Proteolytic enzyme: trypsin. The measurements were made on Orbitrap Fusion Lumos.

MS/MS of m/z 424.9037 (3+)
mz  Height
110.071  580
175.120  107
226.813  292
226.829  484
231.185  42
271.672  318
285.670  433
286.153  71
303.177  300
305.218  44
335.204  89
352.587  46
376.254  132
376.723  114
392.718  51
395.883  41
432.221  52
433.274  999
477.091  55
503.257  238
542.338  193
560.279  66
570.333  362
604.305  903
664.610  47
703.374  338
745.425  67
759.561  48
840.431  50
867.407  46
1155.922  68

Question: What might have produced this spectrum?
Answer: [TMTpro]-AGHVTAEQR [very high]

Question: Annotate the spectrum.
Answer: imm. H (110.071), y1 (175.120), b3++ (285.670), y2-NH3 (286.153), y2 (303.177), b4++ (335.204), b1 (376.254), b5-H2O++ (376.723), y3 (432.221), b2 (433.274), y4 (503.257), a3 (542.338), b3 (570.333), y5 (604.305), y6 (703.374), y7 (840.431)